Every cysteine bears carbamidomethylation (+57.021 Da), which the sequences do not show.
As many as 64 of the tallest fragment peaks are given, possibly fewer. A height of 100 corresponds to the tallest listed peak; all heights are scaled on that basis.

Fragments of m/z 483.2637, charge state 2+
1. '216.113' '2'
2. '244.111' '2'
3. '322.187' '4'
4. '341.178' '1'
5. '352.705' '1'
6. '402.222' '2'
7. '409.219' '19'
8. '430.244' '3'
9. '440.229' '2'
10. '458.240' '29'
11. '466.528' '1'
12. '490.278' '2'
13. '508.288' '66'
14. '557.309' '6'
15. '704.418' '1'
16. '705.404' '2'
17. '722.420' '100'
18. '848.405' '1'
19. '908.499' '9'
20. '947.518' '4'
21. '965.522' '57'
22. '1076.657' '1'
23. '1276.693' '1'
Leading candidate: GWK[hydroxyisobutyryl]VSFR
P(correct): 90%
Lower-ranked matches: none
Modifications: hydroxyisobutyrylation on K3 | Chemical formula: C46H68N12O11 | Error: -0.2 ppm | Cleavages seen: 5 of 6 | Protein: Cubilin (Cubn, Q9JLB4) | Protein positions: 3142-3148 | Species: Mus musculus | Precursor neutral mass: 964.513 Da
Peak annotations: 216.113 a2 | 244.111 b2 | 322.187 y2 | 352.705 y5-18^2+ | 409.219 y3 | 430.244 a3 | 440.229 b3-18 | 458.240 b3 | 490.278 y4-18 | 508.288 y4 | 557.309 b4 | 722.420 y5 | 908.499 y6 | 965.522 precursor

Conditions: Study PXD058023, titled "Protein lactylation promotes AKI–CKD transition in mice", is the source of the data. The sample material stems from Mus musculus. The sample: material: kidney. Digestion enzyme: trypsin. Run on timsTOF Pro. Processing: isotope clusters collapsed and converted to charge 1; other peaks left as measured.